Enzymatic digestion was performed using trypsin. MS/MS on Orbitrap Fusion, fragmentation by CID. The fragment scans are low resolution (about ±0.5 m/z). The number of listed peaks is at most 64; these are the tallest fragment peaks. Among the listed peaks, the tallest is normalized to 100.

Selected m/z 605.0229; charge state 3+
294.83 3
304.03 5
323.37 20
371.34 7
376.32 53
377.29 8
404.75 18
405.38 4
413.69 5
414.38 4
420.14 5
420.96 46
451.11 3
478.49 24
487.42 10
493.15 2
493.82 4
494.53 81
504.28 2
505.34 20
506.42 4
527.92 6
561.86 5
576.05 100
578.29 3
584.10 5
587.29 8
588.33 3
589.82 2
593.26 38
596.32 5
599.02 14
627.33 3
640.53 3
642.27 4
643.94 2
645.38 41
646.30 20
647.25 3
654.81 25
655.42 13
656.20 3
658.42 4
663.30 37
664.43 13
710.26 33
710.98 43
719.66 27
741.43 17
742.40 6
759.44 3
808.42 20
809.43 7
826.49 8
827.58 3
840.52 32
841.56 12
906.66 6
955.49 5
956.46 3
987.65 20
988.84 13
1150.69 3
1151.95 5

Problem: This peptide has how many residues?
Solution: Residues: 12.

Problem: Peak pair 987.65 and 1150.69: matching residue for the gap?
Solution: Peak-to-peak difference 163.04; matches tyrosine (Y), residue mass 163.06.

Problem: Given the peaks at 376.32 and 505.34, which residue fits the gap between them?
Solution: The gap comes to 129.02. The residue that fits is glutamate (E), residue mass 129.04.

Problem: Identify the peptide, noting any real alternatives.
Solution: (tmt)-DLLAVVFYGTEK(tmt) (prob. 99%)

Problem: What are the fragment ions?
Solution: 376.32 [y1], 377.29 [y1 iso1], 413.69 [y5²⁺], 420.96 [b6²⁺], 478.49 [y6-H2O²⁺], 487.42 [y6²⁺], 494.53 [b7²⁺], 505.34 [y2], 506.42 [y2 iso1], 576.05 [b8²⁺], 599.02 [precursor-H2O³⁺], 645.38 [y4-H2O], 646.30 [y4-H2O iso1], 654.81 [b10²⁺], 663.30 [y4], 664.43 [y4 iso1], 710.26 [b11-H2O²⁺], 719.66 [b11²⁺], 741.43 [b5], 742.40 [b5 iso1], 808.42 [y5-H2O], 826.49 [y5], 827.58 [y5 iso1], 840.52 [b6], 841.56 [b6 iso1], 955.49 [y6-H2O], 987.65 [b7], 988.84 [b7 iso1], 1150.69 [b8]

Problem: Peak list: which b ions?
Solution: b5, b6, b7, b8, b10 and b11.

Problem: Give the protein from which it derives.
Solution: X-ray repair cross-complementing protein 6 (XRCC6, P12956), residues 81 to 92.

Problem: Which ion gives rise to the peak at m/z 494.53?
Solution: Identity of m/z 494.53: b7²⁺ - the first 7 residues (DLLAVVF), charge 2+.